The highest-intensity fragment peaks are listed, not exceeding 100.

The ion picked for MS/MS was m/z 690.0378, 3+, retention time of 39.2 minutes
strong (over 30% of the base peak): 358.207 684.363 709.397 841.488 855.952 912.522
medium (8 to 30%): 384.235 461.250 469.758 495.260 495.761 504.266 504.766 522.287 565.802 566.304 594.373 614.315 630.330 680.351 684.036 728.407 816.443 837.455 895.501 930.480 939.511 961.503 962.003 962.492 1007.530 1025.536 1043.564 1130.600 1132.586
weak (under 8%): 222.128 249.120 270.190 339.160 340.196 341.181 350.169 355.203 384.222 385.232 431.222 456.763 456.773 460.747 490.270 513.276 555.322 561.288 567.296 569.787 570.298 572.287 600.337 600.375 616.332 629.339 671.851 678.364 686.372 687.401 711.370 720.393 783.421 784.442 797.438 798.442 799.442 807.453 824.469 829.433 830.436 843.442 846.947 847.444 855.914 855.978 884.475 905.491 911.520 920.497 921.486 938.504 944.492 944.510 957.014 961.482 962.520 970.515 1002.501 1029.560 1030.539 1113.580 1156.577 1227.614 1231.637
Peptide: RINPLDQTSMALVRDPNK
Confidence: very high
Calculated mass: 2067.0895 Da | Error: +1.0 ppm | Intensity explained: 75% | Backbone bonds with an ion: 14 of 17 | From protein: NAD(P)H-quinone oxidoreductase subunit I, chloroplastic (NEF87_001209, A0ABY6HR14) | Protein positions: 130-147 | Protein's organism: Candidatus Lokiarchaeum | Measured neutral mass: 2067.092 Da | Residues whose order the peaks leave open: R1-I2, P4-L5, P16-N17
Marked peaks: y3 (358.207); y5 (629.339); y6 (728.407); y7 (841.488); y8 (912.522); y8(2+) (456.763); y9 (1043.564); y9(2+) (522.287); y10 (1130.600); y10(2+) (565.802); y11 (1231.637); y11(2+) (616.332); y12(2+) (680.351); b2 (270.190); b3 (384.235); b5 (594.373); b6 (709.397); b6(2+) (355.203); b7 (837.455); b8 (938.504); b8(2+) (469.758); b9 (1025.536); b9(2+) (513.276); b10 (1156.577); b11 (1227.614); b11(2+) (614.315); b13(2+) (720.393); b14(2+) (798.442); b15(2+) (855.952); b17(2+) (961.503); y3-H2O (340.196); y3-NH3 (341.181); y6-NH3 (711.370); y7-NH3 (824.469); y8-NH3 (895.501); y10-NH3 (1113.580); y12-NH3(2+) (671.851); b8-H2O (920.497); b8-NH3 (921.486); b8-H2O(2+) (460.747); b8-NH3(2+) (461.250); b9-H2O (1007.530); b9-H2O(2+) (504.266); b9-NH3(2+) (504.766); b10-H2O(2+) (569.787); b15-H2O(2+) (846.947); b15-NH3(2+) (847.444); prec-H2O(3+) (684.036); prec-NH3(3+) (684.363); y10(2+) M+1 (566.304); b17(2+) M+1 (962.003)

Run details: Organism(s): Candidatus Lokiarchaeum ossiferum. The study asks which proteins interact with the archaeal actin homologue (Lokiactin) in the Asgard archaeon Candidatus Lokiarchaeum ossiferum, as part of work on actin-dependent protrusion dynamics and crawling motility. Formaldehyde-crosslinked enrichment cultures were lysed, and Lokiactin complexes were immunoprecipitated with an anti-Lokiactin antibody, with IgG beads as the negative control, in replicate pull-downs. Digested with trypsin. Tandem mass spectra were obtained on timsTOF HT.